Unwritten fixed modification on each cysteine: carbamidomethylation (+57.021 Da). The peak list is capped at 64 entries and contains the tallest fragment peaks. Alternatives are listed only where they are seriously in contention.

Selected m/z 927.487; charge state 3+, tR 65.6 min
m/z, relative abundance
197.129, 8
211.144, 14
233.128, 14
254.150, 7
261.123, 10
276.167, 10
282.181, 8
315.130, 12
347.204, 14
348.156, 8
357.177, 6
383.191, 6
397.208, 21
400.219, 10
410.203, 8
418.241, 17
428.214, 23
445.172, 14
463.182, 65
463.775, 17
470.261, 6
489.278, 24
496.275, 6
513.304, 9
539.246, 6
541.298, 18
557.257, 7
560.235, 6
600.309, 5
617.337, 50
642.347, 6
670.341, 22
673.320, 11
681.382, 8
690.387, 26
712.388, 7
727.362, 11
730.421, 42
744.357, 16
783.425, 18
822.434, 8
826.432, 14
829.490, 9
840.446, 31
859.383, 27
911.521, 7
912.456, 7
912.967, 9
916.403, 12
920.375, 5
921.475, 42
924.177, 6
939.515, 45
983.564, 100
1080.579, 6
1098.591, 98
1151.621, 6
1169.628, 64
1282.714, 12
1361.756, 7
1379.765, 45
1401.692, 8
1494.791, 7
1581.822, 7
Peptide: AGADLIELGVPYSDPLADGPVIQAAATR, secure, 99%
Modifications: none
Chemical formula: C123H198N32O41
Calculated mass: 2779.4392 Da
Explained intensity: 87%
Backbone bonds with an ion: 22 of 27
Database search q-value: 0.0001
Protein match: Tryptophan synthase alpha chain (trpA, P77960)
Observed mass: 2779.439 Da
Identified fragments:
y2 276.167
y3 347.204
y4 418.241
y5 489.278
y6 617.337
y7 730.421
y8 829.490
y9^2 463.775
y10 983.564
y11 1098.591
y12 1169.628
y13 1282.714
y14 1379.765
y14^2 690.387
y15 1494.791
y16 1581.822
y18^2 921.475
b4 315.130
b5 428.214
b6 541.298
b7 670.341
b8 783.425
b9 840.446
b10 939.515
b14 1401.692
y6-NH3 600.309
y11-H2O 1080.579
y12-H2O 1151.621
y14-H2O 1361.756
y14-H2O^2 681.382
y18-NH3^2 912.967
b5-H2O 410.203
b9-H2O 822.434
a5 400.219
a6 513.304
a7 642.347
a10 911.521
VP internal 197.129
PL internal 211.144
PY-CO internal 233.128
GVP internal 254.150
PY internal 261.123
PLA internal 282.181
PYS internal 348.156
GADL internal 357.177
DPLA internal 397.208
PYSD internal 463.182
PYSDP internal 560.235
PYSDPL internal 673.320

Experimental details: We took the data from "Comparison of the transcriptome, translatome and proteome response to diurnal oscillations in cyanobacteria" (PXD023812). The sample derives from Synechocystis sp. PCC 6803 substr. GT-I. Sample conditions: strain: PCC 6803 substrain GT-I; material: cells; medium: BG-11; setting: turbidostat photobioreactor, artificial day-night light regime, 7% CO2. Digestion enzyme: trypsin. The spectra come from Q Exactive HF, and fragmentation was by HCD.